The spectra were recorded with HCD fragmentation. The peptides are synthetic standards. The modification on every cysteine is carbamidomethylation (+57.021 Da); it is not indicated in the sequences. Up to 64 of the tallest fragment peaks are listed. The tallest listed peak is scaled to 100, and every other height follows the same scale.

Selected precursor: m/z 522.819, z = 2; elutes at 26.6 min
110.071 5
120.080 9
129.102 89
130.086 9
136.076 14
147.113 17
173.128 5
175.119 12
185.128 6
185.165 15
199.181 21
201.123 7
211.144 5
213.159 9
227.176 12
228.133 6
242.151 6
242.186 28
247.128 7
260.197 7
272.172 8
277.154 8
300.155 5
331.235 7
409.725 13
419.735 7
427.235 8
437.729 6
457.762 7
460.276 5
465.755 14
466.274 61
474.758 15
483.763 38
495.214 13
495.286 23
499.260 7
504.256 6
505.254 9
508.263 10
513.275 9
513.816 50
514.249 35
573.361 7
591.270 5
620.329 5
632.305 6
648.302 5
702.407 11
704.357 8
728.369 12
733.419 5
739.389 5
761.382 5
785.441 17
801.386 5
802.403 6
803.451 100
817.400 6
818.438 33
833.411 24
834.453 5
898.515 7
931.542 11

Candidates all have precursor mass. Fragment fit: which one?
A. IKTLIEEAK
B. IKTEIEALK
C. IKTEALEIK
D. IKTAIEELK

Chosen: B (IKTEIEALK).

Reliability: 0.99
Labelled peaks: y7 803.45; y1-H2O 129.10; y8++ 466.27; precursor-H2O++ 513.82; b2 242.19; y1 147.11; b7 785.44; y8 931.54; y6 702.41; y1-NH3 130.09; y3 331.24; y5 573.36; y8-NH3++ 457.76; b8 898.52; y2 260.20; y4 460.28